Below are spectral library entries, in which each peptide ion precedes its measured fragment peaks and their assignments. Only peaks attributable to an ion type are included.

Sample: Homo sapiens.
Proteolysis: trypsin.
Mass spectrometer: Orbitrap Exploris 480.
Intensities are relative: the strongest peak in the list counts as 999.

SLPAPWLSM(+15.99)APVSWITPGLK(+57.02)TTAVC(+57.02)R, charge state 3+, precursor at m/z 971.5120
1159.6249 → 999 (y10)
580.3160 → 573 (y10^2)
1260.6735 → 508 (y11)
159.0915 → 203 (imm. W)
1373.7576 → 182 (y12)
922.0021 → 178 (y16^2)
630.8359 → 161 (y11^2)
1272.6584 → 152 (y22^2)
1842.9884 → 144 (y16)
707.3500 → 139 (y6)
173.1286 → 126 (a2)
1074.5481 → 116 (y19^2)
1646.8669 → 108 (y14)
892.4671 → 106 (y7)
702.3276 → 94 (int PWLSM(+15.99)A)
298.1727 → 91 (b3)
1559.8361 → 90 (y13)
1062.5718 → 89 (y9)
957.5200 → 84 (y17^2)
397.2238 → 79 (int PWL)
1131.0924 → 76 (y20^2)
1240.6592 → 71 (y22-CH4SO^2)
565.3132 → 67 (int PAPWL)
823.9366 → 64 (y14^2)
201.1242 → 63 (b2)
452.2281 → 59 (int PAPW)
1042.5520 → 48 (y19-CH4SO^2)
606.3004 → 46 (y5)
175.1194 → 37 (y1)
470.2385 → 36 (int PVSW)
904.8015 → 35 (y24^3)
531.7897 → 34 (y9^2)
484.2581 → 34 (int PWLS)
1142.5953 → 34 (y10-NH3)
1005.5477 → 32 (y8)
1224.1298 → 32 (y21^2)
780.4164 → 29 (y13^2)
652.3444 → 29 (b6)
1099.0879 → 29 (y20-CH4SO^2)
369.2101 → 28 (b4)
335.1499 → 28 (y2)
Estimated probability: 90%

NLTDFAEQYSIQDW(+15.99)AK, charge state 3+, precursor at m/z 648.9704
136.0760 → 999 (imm. Y)
200.1386 → 759 (a2)
863.4261 → 744 (y7)
663.3114 → 445 (y5)
402.2141 → 412 (y3-H2O)
120.0811 → 401 (imm. F)
1026.4889 → 398 (y8)
776.3945 → 322 (y6)
646.2857 → 307 (y5-NH3)
228.1303 → 280 (b2)
535.2520 → 271 (y4)
147.1103 → 206 (y1)
218.1479 → 137 (y2)
364.1515 → 131 (int TDF)
591.2819 → 131 (b5)
1137.5205 → 112 (y9-NH3)
217.0797 → 111 (int TD)
444.2073 → 110 (b4)
791.3582 → 103 (b7)
244.0932 → 96 (int QD)
420.2235 → 84 (y3)
845.4132 → 78 (y7-H2O)
773.3414 → 73 (b7-H2O)
1008.4797 → 72 (y8-H2O)
568.7726 → 69 (y9-H2O^2)
435.1875 → 69 (int TDFA)
919.4146 → 66 (b8)
1154.5474 → 65 (y9)
357.1748 → 58 (int IQD)
1283.5928 → 56 (y10)
334.1393 → 56 (int DFA)
Estimated probability: 90%

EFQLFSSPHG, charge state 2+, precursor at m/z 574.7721
310.1511 → 999 (y3)
631.2831 → 773 (y6)
484.2150 → 544 (y5)
387.1665 → 505 (b3-H2O)
213.0994 → 494 (y2)
120.0809 → 448 (imm. F)
744.3673 → 425 (y7)
292.1405 → 361 (y3-H2O)
259.1080 → 301 (b2-H2O)
276.1333 → 220 (int FQ)
397.1870 → 204 (y4)
427.7109 → 162 (y8-H2O^2)
405.1774 → 147 (b3)
855.4016 → 141 (y8-NH3)
872.4242 → 77 (y8)
613.2724 → 54 (y6-H2O)
379.1723 → 38 (y4-H2O)
726.3544 → 31 (y7-H2O)
242.1501 → 31 (int QL)
Estimated probability: 99%

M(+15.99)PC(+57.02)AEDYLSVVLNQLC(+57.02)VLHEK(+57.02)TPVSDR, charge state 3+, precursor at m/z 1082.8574
1126.0934 → 999 (y19^2)
1061.5243 → 609 (prec-CH4SO^3)
1033.0513 → 597 (y17^2)
1182.6361 → 535 (y20^2)
1421.7236 → 425 (y24^2)
1321.6844 → 415 (y22^2)
983.5126 → 394 (y16^2)
1264.1727 → 374 (y21^2)
1386.2050 → 354 (y23^2)
1076.8536 → 348 (prec-H2O^3)
926.9703 → 264 (y15^2)
988.5063 → 254 (y8)
1238.6490 → 246 (y10)
175.1191 → 233 (y1)
1497.7478 → 218 (y12)
1501.7389 → 217 (y25^2)
859.4639 → 189 (y7)
674.3447 → 175 (y6)
245.0982 → 135 (b2)
405.1262 → 122 (b3)
1117.0865 → 116 (y19-H2O^2)
563.2861 → 114 (y9^2)
1377.1981 → 108 (y23-H2O^2)
181.0973 → 108 (b2-CH4SO)
1610.8317 → 104 (y13)
749.3773 → 103 (y12^2)
1337.7203 → 97 (y11)
341.1296 → 94 (b3-CH4SO)
805.9191 → 93 (y13^2)
1550.2661 → 86 (y26^2)
1852.9337 → 86 (y15)
1074.0668 → 78 (y18-NH3^2)
1413.2144 → 77 (y24-NH3^2)
1173.6304 → 73 (y20-H2O^2)
458.1711 → 73 (int PC(+57.02)AE)
869.9476 → 72 (y14^2)
133.0432 → 72 (imm. C(cam))
1312.6746 → 71 (y22-H2O^2)
720.2328 → 71 (b6)
883.2988 → 68 (b7)
605.2070 → 67 (b5)
1493.2299 → 67 (y25-NH3^2)
377.1779 → 66 (y3)
217.1008 → 65 (a2)
996.3874 → 64 (b8)
1255.6586 → 63 (y21-NH3^2)
387.1162 → 54 (b3-H2O)
1024.5389 → 53 (y17-NH3^2)
Estimated probability: 85%